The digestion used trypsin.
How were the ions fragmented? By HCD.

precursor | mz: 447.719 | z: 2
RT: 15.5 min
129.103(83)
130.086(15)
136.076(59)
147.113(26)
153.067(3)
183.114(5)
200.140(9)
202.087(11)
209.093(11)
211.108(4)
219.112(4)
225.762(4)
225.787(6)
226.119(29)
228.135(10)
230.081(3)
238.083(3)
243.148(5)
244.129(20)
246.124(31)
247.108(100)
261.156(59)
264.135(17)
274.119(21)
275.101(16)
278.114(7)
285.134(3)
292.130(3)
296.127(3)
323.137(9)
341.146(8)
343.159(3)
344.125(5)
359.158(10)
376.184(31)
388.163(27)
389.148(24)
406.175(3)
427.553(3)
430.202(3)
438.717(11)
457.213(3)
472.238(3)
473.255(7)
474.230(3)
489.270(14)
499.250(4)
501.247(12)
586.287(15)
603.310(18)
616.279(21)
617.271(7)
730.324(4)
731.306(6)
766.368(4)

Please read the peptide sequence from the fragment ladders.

Precursor m/z = 447.719, charge = 2+, neutral mass = 893.423 Da.

The y series goes from the C-terminus, and its starting value is water plus a proton (19.018):
y1 147.113: +128.095 = K
y2 261.156: +114.043 = N
y3 376.184: +115.028 = D
y4 489.270: +113.086 = L/I
y5 603.310: +114.040 = N
y6 766.368: +163.058 = Y
Between the last y ion and the whole peptide (MH+): 128.06 = Q

Beginning at a proton (1.007), read the b ions from the N-terminus:
b2 292.130: +291.123 = a gap that fits Q + Y (order open)
b3 406.175: +114.045 = N

Match = QYNLDNK, mass (calc.) = 893.424 Da. Telling L from I takes more than these masses.

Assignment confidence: 99%
Peak annotations: 147.113 [y1]; 261.156 [y2]; 376.184 [y3]; 489.270 [y4]; 603.310 [y5]; 766.368 [y6]; 292.130 [b2]; 406.175 [b3]; 129.103 [y1-H2O]; 130.086 [y1-NH3]; 243.148 [y2-H2O]; 244.129 [y2-NH3]; 359.158 [y3-NH3]; 472.238 [y4-NH3]; 586.287 [y5-NH3]; 274.119 [b2-H2O]; 275.101 [b2-NH3]; 388.163 [b3-H2O]; 389.148 [b3-NH3]; 501.247 [b4-H2O]; 616.279 [b5-H2O]; 730.324 [b6-H2O]; 731.306 [b6-NH3]; 264.135 [a2]; 438.717 [prec-H2O^2]; 200.140 [internal-NL-CO]; 228.135 [internal-NL]; 278.114 [internal-YN]; 343.159 [internal-NLD]; 136.076 [immonium Y]